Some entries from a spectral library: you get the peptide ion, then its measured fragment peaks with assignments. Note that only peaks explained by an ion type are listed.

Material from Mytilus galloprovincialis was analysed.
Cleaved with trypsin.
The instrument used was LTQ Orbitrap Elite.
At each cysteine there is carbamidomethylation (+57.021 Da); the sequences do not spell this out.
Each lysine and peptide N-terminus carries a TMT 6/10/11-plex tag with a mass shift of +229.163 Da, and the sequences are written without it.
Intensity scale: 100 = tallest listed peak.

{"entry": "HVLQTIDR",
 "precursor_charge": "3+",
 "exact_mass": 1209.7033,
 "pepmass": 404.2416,
 "masses": [101.070, 110.071, 158.092, 175.119, 230.170, 273.119, 290.146, 339.234, 367.229, 438.303, 466.297, 504.276, 579.382, 614.326, 615.308, 632.336, 745.423],
 "heights": [6.68, 4.29, 4.23, 28.93, 33.37, 12.42, 9.36, 19.86, 100.00, 9.80, 41.04, 22.84, 10.85, 4.90, 22.14, 20.58, 5.03],
 "ann": ["imm(Q)", "imm(H)", "y1-NH3", "y1", "tag ion", "y2-NH3", "y2", "a1", "b1", "a2", "b2", "y4", "b3", "y5-H2O", "y5-NH3", "y5", "y6"]}
Confidence in the match: 99%

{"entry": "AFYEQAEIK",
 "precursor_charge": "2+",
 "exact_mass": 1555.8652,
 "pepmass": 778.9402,
 "masses": [136.076, 230.170, 273.213, 301.208, 376.276, 420.281, 448.276, 489.360, 583.344, 611.340, 618.404, 689.439, 712.387, 740.383, 817.498, 840.446, 868.441, 939.479, 946.539, 1040.529, 1068.519, 1109.604, 1181.609, 1256.666],
 "heights": [9.16, 100.00, 27.87, 49.22, 37.11, 16.15, 43.56, 23.68, 14.25, 25.99, 18.38, 22.90, 18.93, 46.43, 19.72, 11.86, 40.06, 31.09, 18.69, 12.42, 43.79, 20.46, 9.56, 17.80],
 "ann": ["imm(Y)", "tag ion", "a1", "b1", "y1", "a2", "b2", "y2", "a3", "b3", "y3", "y4", "a4", "b4", "y5", "a5", "b5", "b6", "y6", "a7", "b7", "y7", "b8", "y8"]}
Confidence in the match: 99%

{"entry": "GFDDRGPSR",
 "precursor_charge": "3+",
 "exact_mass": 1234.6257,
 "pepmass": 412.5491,
 "masses": [112.087, 120.080, 175.119, 230.170, 262.150, 287.191, 342.177, 359.203, 398.213, 399.198, 406.264, 416.224, 434.259, 549.286, 555.298, 664.312, 670.322, 687.351, 785.352],
 "heights": [18.67, 51.82, 49.07, 38.64, 8.96, 24.90, 11.03, 28.56, 10.17, 14.90, 19.39, 100.00, 28.09, 82.78, 11.99, 31.77, 20.36, 11.14, 40.55],
 "ann": ["imm(R-NH3)", "imm(F)", "y1", "tag ion", "y2", "b1", "y3-NH3", "y3", "y4-H2O", "y4-NH3", "a2", "y4", "b2", "b3", "y5-NH3", "b4", "y6-NH3", "y6", "y7-NH3"]}
Confidence in the match: 99%